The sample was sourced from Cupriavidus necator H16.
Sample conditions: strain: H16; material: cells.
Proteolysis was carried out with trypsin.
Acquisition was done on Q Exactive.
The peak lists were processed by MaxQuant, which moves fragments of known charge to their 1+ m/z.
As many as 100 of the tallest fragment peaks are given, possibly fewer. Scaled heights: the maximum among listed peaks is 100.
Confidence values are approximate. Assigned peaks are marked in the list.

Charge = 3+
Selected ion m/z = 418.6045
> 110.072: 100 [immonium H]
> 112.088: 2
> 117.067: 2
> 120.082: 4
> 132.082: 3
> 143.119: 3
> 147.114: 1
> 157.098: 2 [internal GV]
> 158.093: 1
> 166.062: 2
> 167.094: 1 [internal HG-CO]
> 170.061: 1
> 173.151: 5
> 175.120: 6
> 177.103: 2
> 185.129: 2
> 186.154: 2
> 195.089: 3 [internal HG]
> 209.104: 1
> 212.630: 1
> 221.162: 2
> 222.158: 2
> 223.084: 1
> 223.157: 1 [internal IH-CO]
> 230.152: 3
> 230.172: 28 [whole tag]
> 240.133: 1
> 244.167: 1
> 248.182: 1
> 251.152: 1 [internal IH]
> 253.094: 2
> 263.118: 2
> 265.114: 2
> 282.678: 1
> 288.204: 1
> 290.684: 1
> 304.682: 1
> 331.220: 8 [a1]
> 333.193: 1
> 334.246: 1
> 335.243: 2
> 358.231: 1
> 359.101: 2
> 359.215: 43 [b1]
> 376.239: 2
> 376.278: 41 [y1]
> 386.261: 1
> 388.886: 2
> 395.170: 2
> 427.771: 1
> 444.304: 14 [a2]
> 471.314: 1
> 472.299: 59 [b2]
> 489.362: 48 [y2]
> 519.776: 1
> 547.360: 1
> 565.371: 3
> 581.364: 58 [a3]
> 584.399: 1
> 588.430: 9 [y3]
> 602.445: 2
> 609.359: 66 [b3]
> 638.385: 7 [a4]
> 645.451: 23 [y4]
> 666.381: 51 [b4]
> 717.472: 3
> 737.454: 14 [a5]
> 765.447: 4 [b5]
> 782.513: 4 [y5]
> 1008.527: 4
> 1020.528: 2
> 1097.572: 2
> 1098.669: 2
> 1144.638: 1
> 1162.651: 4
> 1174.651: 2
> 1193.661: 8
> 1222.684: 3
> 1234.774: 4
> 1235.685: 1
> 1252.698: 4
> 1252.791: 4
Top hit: [+229.1629]-EIHGVLK[+229.1629]
P(correct): 0.99
Other contenders: none
Explained intensity: 82% | Cleavages seen: 6 of 6 | Source protein: Leucine--tRNA ligase (leuS, Q0K707) | Location: 1189-1195